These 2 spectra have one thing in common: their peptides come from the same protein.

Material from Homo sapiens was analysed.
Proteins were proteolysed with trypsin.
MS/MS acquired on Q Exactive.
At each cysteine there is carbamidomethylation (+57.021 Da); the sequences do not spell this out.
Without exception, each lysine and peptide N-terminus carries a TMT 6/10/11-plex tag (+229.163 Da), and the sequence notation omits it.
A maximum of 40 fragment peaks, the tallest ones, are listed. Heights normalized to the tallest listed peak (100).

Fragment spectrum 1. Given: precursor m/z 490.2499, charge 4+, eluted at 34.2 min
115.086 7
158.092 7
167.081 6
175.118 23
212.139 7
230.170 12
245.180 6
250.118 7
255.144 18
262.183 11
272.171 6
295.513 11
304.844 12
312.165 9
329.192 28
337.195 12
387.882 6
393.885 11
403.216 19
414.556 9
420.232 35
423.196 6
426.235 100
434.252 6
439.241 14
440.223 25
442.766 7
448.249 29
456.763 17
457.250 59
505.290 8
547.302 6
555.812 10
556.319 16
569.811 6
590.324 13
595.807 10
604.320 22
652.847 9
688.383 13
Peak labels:
158.092 → y(1)-NH3+
175.118 → y(1)+
230.170 → intact tag
255.144 → y(2)-NH3+
272.171 → y(2)+
304.844 → b(6)+++
312.165 → y(3)-NH3+
329.192 → y(3)+
337.195 → b(7)+++
439.241 → y(4)-H2O+
440.223 → y(4)-NH3+
448.249 → b(6)-NH3++
456.763 → b(6)++
457.250 → y(4)+
505.290 → b(7)++
556.319 → y(5)+
569.811 → b(8)++
604.320 → b(9)-H3PO4++
652.847 → b(10)-H3PO4++
First choice: RERPSGPES[+79.9663]PVQGPR (high, 99%)

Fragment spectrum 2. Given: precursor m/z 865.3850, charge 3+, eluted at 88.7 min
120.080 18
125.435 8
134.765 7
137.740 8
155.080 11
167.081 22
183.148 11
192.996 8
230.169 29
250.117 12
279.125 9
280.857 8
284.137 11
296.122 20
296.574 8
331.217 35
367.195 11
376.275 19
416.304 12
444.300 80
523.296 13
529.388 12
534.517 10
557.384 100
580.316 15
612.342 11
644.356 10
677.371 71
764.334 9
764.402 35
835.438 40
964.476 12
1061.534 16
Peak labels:
155.080 → int. PG
230.169 → intact tag
284.137 → int. PW
331.217 → b(1)+
416.304 → a(2)+
444.300 → b(2)+
523.296 → y(5)+
529.388 → a(3)+
557.384 → b(3)+
580.316 → y(6)+
677.371 → y(7)+
764.402 → y(8)+
835.438 → y(9)+
964.476 → y(10)+
1061.534 → y(11)+
First choice: TLLPWDS[+79.9663]DES[+79.9663]PEASPGPPGPR (high, 99%)

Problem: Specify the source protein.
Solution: Histone-lysine N-methyltransferase 2B (KMT2B, Q9UMN6).